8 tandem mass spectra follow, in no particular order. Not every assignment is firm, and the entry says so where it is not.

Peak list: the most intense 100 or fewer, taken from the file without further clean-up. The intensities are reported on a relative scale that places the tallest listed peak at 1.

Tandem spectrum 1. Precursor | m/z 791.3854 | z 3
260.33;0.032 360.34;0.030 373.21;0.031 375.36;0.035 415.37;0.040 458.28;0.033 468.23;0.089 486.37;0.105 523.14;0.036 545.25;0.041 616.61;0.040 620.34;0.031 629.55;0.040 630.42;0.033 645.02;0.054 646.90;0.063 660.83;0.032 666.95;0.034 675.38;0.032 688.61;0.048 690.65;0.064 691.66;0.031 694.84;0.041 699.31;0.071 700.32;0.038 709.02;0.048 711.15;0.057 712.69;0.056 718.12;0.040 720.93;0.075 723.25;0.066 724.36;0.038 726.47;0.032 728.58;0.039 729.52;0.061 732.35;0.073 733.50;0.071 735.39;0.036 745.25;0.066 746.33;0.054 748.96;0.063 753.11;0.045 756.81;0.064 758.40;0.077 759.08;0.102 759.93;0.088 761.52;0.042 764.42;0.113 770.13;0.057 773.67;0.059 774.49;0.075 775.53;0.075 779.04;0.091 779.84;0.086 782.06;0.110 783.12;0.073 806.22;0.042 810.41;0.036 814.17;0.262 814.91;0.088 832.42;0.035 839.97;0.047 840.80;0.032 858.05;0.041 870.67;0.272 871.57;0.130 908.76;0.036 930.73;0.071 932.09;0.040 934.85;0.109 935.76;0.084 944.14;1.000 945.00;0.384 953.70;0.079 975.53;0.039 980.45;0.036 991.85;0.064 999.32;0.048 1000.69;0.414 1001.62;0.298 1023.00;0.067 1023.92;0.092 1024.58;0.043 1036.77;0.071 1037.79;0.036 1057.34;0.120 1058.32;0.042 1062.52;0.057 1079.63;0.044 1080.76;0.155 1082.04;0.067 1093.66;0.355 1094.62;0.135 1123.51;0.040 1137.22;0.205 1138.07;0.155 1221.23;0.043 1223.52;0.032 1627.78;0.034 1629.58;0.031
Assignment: VSN[Deamidated]AIFIYDKDGNQM[Oxidation]ANVDLK (65%); VSNAIFIYDKDGNQM[Oxidation]AN[Deamidated]VDLK (15%); VSNAIFIYDKDGN[Deamidated]QM[Oxidation]ANVDLK (5%); VSNAIFIYDKDGNQ[Deamidated]M[Oxidation]ANVDLK (5%)
These differ only in where the modification sits.
Neutral mass: 2371.134 Da
Identified fragments for the leading candidate: y2 260.33, y3 375.36, y13++ 732.35, y14++ 814.17, y15++ 870.67, y16++ 944.14, y17++ 1000.69, y19++ 1093.66, y20++ 1137.22, b4 373.21, b5 486.37, b9 1024.58, b19++ 1057.34, b5-H2O or y8++ 468.23

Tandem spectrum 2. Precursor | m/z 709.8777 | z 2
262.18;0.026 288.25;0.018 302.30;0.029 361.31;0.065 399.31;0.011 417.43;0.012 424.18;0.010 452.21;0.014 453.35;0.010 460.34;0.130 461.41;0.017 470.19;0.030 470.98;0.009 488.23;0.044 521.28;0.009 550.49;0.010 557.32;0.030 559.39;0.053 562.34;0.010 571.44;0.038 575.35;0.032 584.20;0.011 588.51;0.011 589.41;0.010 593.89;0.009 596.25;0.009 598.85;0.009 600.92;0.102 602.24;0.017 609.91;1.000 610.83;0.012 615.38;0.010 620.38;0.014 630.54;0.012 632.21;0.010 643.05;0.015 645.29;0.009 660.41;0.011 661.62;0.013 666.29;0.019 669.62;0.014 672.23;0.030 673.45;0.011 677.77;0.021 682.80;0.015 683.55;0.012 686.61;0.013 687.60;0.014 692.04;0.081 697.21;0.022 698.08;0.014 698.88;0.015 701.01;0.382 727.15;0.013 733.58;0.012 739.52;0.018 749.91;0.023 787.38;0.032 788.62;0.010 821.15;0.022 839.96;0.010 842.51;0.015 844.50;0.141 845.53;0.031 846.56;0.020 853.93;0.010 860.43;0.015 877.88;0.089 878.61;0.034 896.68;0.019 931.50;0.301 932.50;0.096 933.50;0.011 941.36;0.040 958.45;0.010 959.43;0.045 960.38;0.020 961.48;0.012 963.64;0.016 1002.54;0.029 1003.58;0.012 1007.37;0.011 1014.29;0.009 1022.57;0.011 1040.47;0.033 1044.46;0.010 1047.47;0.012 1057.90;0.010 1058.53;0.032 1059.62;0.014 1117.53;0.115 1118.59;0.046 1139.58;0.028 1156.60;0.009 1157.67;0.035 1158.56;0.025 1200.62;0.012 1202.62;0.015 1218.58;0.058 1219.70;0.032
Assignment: SITN[Deamidated]ASGDLVVVSR (99%)
Share of listed intensity explained: 74%
Neutral mass: 1417.741 Da
Identified fragments: y2 262.18, y3 361.31, y4 460.34, y5 559.39, y7 787.38, y8 844.50, y9 931.50, y10 1002.54, y11 1117.53, y12 1218.58, y12++ 609.91, b3 302.30, b5 488.23, b6 575.35, b10 959.43, b11 1058.53, b12 1157.67, y12-H2O++ 600.92, b5-H2O 470.19, b6-H2O 557.32, b10-H2O 941.36, b11-H2O 1040.47, b12-H2O 1139.58, p-H2O++ 701.01, y4 M+1 461.41, y8 M+1 845.53, y9 M+1 932.50, b10 M+1 960.38, y10 M+1 1003.58, b11 M+1 1059.62, y11 M+1 1118.59, b12 M+1 1158.56, y12 M+1 1219.70

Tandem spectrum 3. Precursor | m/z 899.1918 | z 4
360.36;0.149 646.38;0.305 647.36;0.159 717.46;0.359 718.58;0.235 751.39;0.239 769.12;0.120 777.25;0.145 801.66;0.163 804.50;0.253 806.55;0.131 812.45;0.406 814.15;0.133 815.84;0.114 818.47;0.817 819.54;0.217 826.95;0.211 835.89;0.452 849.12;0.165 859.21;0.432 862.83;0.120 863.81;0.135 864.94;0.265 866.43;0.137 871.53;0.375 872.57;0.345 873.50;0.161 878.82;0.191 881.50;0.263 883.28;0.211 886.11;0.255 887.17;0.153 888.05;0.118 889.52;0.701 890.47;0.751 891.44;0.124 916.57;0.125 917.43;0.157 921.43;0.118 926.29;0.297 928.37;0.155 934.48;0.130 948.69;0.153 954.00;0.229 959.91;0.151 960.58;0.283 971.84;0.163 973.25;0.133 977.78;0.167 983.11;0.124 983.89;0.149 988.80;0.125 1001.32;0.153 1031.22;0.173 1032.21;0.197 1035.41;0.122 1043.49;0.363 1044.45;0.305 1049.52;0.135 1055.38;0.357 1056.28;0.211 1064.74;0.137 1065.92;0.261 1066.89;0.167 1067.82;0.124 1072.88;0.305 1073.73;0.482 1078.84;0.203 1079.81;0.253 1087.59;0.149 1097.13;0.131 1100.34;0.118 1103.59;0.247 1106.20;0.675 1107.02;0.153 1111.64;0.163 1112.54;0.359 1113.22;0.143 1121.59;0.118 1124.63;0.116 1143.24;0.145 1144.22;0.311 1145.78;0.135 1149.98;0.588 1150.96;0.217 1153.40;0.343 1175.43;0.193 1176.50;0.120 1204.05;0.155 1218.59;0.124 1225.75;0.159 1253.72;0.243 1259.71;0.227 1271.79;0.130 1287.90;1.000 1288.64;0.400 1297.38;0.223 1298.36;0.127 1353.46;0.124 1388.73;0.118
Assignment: KIFSEVDGASN[Deamidated]GQGELKDVDDVEASLATANTAVNK (65%); another sequence or form (35%)
Neutral mass: 3592.738 Da
Identified fragments: y3 360.36, y6 646.38, y7 717.46, y8 818.47, y9 889.52, y18++ 917.43, b17++ 881.50, b19++ 988.80, b21++ 1103.59, b22++ 1153.40, b23+++ 812.45, b24+++ 835.89, b26++ 1353.46, b31+++ 1055.38, a11 or y22-H2O++ 1121.59, y6 M+1 647.36

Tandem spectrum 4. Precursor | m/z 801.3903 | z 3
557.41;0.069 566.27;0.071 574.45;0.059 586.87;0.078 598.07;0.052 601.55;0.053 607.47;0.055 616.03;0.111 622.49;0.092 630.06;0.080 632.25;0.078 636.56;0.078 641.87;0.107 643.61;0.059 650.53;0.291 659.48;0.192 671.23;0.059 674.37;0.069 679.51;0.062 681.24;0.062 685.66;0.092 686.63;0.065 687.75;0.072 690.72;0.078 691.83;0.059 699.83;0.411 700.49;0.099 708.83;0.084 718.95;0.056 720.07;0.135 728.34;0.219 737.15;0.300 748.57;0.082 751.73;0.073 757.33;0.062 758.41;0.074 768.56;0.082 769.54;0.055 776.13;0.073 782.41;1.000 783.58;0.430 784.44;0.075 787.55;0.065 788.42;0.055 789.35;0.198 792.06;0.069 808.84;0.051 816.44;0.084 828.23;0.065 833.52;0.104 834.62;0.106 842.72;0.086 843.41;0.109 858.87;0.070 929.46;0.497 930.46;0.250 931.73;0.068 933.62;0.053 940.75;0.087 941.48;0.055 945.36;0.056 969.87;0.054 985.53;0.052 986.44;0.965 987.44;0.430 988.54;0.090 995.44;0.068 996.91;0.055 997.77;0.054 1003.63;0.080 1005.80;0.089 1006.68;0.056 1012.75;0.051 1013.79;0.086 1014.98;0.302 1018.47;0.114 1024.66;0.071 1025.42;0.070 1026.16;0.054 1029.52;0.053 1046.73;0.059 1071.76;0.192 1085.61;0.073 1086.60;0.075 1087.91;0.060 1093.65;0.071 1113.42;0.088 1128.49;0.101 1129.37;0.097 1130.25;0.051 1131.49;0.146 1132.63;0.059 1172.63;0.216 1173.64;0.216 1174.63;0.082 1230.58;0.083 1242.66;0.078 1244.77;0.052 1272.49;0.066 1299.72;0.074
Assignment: TTLKN[Deamidated]DNDDIVSVGFPYFNNK (70%); TTLKNDN[Deamidated]DDIVSVGFPYFNNK (25%)
These differ only in where the modification sits.
Neutral mass: 2401.149 Da
Identified fragments for the leading candidate: y6 782.41, y7 929.46, y8 986.44, y9 1085.61, y10 1172.63, y10++ 586.87, b6 674.37, b9 1018.47, b10 1131.49, b10++ 566.27, b11 1230.58, b11++ 616.03, b12++ 659.48, b13++ 708.83, b14++ 737.15, b18++ 1014.98, b19++ 1071.76, b20++ 1128.49, b12-H2O++ 650.53, b13-H2O++ 699.83, y6 M+1 783.58, y7 M+1 930.46, y8 M+1 987.44, b10 M+1 1132.63

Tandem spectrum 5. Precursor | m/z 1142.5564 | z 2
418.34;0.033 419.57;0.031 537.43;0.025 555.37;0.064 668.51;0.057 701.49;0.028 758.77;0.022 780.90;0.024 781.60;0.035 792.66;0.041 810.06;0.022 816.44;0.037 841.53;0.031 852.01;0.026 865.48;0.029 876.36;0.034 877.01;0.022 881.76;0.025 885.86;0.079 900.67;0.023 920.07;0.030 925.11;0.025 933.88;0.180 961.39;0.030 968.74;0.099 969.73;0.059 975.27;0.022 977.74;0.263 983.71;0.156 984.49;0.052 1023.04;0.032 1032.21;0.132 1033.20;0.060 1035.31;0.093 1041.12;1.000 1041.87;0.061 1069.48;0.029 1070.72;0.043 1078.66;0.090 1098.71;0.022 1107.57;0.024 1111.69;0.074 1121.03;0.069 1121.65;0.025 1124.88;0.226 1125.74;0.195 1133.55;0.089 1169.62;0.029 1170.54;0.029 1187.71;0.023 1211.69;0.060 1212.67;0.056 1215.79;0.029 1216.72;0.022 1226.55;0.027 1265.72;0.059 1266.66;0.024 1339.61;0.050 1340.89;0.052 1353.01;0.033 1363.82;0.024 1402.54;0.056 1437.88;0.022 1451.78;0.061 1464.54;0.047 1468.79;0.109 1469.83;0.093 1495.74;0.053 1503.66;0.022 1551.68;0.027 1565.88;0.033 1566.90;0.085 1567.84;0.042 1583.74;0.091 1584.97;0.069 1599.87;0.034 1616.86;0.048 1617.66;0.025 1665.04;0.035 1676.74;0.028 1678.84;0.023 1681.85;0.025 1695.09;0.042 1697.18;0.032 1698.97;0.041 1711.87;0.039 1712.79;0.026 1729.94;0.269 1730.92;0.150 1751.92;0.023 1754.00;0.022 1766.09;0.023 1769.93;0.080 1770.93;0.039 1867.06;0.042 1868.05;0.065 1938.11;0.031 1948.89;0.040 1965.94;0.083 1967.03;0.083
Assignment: TNDAIADDEKNNTTLIHVN[Deamidated]GK (98%)
Share of listed intensity explained: 62%
Neutral mass: 2283.098 Da
Identified fragments: y4 418.34, y5 555.37, y6 668.51, y7 781.60, y9 983.71, y11 1211.69, y13 1468.79, y14 1583.74, y15 1698.97, y16 1769.93, y18++ 977.74, y19++ 1035.31, b7 701.49, b8 816.44, b11 1187.71, b13 1402.54, b14 1503.66, b15 1616.86, b16 1729.94, b17 1867.06, b17++ 933.88, b18 1965.94, b19++ 1041.12, y13-NH3 1451.78, y14-H2O 1565.88, y14-NH3 1566.90, y15-NH3 1681.85, y16-H2O 1751.92, y18-H2O++ 968.74, b11-H2O 1169.62, b11-NH3 1170.54, b15-NH3 1599.87, b16-H2O 1711.87, b18-NH3 1948.89, b19-H2O++ 1032.21, p-H2O++ 1133.55, y11 M+1 1212.67, y13 M+1 1469.83, y14-NH3 M+1 1567.84, b16 M+1 1730.92, y16 M+1 1770.93, b18 M+1 1967.03

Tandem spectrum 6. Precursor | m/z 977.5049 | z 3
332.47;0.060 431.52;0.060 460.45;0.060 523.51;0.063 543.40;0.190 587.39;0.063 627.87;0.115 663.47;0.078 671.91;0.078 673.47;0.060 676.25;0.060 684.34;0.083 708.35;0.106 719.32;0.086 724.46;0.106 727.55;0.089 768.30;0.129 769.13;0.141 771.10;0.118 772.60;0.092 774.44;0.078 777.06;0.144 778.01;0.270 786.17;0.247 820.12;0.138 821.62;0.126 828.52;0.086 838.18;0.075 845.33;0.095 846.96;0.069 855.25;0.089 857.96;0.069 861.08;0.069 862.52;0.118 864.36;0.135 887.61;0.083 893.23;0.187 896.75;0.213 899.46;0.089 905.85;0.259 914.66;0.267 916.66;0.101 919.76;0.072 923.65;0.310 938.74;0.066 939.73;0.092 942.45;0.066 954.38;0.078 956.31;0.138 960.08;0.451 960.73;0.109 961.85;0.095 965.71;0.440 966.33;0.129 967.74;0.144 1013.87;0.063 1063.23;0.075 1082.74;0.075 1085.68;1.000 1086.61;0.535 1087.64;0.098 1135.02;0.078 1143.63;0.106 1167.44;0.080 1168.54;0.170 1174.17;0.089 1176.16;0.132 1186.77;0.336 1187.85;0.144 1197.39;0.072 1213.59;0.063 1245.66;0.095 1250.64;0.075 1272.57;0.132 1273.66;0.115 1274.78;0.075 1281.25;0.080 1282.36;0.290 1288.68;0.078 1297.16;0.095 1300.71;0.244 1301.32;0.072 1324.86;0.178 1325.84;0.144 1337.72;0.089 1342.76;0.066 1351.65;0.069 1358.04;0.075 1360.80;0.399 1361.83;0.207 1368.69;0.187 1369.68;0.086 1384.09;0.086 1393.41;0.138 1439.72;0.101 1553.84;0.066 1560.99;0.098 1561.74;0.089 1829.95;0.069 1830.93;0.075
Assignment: QAGITDDGKAEAGGVTVSSTPLTETIVNAK (90%)
Share of listed intensity explained: 26%
Neutral mass: 2929.493 Da
Identified fragments: y3 332.47, y4 431.52, y7 774.44, y10 1085.68, y10++ 543.40, y11 1186.77, y13 1360.80, y15 1560.99, y18++ 887.61, y26++ 1281.25, y27++ 1337.72, b17++ 786.17, b24++ 1143.63, b26++ 1250.64, y13-H2O 1342.76, b7-NH3 684.34, b16-H2O++ 727.55, b17-NH3 1553.84, a7 673.47, y11 M+1 1187.85, y13 M+1 1361.83

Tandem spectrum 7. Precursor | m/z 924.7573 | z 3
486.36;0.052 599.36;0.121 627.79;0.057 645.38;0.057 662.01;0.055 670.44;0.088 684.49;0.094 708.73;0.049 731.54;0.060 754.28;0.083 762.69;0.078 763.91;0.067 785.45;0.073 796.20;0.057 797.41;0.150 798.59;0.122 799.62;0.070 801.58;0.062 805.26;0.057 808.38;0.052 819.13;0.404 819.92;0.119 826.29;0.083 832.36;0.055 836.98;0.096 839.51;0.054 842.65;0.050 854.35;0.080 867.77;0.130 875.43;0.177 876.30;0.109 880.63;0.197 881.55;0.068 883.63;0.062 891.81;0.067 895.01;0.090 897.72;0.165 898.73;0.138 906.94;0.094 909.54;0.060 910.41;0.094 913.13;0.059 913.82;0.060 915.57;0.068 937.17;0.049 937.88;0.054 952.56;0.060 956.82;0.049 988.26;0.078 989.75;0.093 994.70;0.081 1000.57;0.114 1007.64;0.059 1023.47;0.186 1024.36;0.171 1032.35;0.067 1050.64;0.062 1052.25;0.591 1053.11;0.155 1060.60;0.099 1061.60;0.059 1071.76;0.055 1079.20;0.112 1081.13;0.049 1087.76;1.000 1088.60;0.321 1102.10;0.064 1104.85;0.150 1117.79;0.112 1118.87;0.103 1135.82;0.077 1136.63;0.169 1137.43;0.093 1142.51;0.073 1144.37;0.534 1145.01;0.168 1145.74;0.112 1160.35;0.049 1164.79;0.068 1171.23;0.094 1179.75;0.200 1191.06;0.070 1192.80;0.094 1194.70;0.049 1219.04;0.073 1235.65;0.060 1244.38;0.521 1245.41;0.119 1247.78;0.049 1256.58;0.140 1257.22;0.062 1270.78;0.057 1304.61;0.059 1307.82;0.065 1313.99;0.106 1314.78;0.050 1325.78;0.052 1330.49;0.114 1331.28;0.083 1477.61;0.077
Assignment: N[Deamidated]GIEALADLDSNHDGIINNEDEQFK (90%)
Share of listed intensity explained: 40%
Neutral mass: 2771.250 Da
Identified fragments: y7 909.54, y8 1023.47, y9 1136.63, y14++ 836.98, y17++ 994.70, y18++ 1052.25, y19++ 1087.76, y20++ 1144.37, y21++ 1179.75, y22++ 1244.38, y23+++ 867.77, b5 486.36, b6 599.36, b7 670.44, b8 785.45, b16++ 819.13, b17++ 875.43, b19++ 989.75, b24++ 1313.99

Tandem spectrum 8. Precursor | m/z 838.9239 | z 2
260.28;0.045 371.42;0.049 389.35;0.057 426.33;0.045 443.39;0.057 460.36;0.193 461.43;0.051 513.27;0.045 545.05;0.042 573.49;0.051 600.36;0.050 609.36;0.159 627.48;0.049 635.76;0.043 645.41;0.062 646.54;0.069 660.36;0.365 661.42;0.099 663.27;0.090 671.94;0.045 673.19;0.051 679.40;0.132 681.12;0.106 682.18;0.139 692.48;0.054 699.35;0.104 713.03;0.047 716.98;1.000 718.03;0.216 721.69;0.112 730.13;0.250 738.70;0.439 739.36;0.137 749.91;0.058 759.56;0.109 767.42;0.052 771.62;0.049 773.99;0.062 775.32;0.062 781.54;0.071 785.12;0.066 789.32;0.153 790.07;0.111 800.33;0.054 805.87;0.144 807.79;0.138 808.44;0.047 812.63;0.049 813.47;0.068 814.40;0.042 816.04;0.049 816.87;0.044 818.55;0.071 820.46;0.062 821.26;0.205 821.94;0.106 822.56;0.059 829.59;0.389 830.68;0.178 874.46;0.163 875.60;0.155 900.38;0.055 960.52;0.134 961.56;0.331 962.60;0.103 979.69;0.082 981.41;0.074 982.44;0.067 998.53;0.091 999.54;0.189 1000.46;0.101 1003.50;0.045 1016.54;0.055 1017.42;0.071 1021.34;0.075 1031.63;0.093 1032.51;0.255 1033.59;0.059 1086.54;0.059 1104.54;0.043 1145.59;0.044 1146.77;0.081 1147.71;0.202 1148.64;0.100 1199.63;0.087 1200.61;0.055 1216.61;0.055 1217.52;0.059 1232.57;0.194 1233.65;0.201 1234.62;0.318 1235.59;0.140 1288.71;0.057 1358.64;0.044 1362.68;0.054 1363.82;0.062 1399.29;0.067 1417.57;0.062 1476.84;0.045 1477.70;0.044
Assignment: VTNQSN[Deamidated]ASDVSIAEIK (90%)
Share of listed intensity explained: 44%
Neutral mass: 1675.833 Da
Identified fragments: y2 260.28, y3 389.35, y4 460.36, y5 573.49, y6 660.36, y7 759.56, y8 874.46, y9 961.56, y10 1032.51, y11 1147.71, y12 1234.62, y13 1362.68, y13++ 682.18, y14 1476.84, y14++ 738.70, y15++ 789.32, b6 645.41, b10 1017.42, b11 1104.54, b13 1288.71, b14 1417.57, y12-H2O 1216.61, b4-NH3 426.33, b5-NH3 513.27, b7-NH3 699.35, b9-H2O 900.38, b10-H2O 999.54, b11-H2O 1086.54, b12-H2O 1199.63, a8 775.32, p-H2O++ 829.59, y4 M+1 461.43, y6 M+1 661.42, y9 M+1 962.60, y10 M+1 1033.59, y11 M+1 1148.64, y12 M+1 1235.59, y14 M+1 1477.70

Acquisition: Species in the dataset: Bathymodiolus thermophilus and Bathymodiolus azoricus. The sample: material: gill tissue. The proteins were cleaved with trypsin. The fragment scans are low resolution (about ±0.5 m/z).